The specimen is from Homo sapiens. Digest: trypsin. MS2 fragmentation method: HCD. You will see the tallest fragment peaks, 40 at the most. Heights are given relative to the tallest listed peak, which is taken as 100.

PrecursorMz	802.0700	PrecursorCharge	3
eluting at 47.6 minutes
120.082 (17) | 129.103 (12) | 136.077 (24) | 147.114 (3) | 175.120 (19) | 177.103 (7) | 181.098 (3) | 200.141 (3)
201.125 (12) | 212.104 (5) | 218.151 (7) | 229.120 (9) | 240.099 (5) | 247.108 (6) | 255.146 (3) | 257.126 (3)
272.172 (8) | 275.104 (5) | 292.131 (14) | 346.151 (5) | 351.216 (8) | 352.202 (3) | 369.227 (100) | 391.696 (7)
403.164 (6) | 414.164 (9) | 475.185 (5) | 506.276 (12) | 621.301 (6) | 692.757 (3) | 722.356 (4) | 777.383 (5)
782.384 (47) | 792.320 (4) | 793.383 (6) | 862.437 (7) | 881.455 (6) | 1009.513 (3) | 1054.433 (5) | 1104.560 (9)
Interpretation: DLVKENYLEYQQVPNSDPPR
Conf.: 90%
Modifications: none
Molecular formula: C106H162N28O36
Mass error: +7.3 ppm
Bonds covered: 9 of 19
Protein: Melanoma-associated antigen B10 (MAGEB10, Q96LZ2)
Protein positions: 251-270
Organism: Homo sapiens
Measured neutral mass: 2403.188 Da
Matched peaks:
369.227	y3
782.384	y7
136.077	immonium Y
175.120	y1
292.131	int YQ
201.125	a2
229.120	b2
1104.560	b9
414.164	int PNSD
272.172	y2
351.216	y3-H2O
391.696	y7 2+
862.437	b7
881.455	y8
212.104	int PN
257.126	int QQ
1009.513	y9
352.202	y3-NH3
255.146	y2-NH3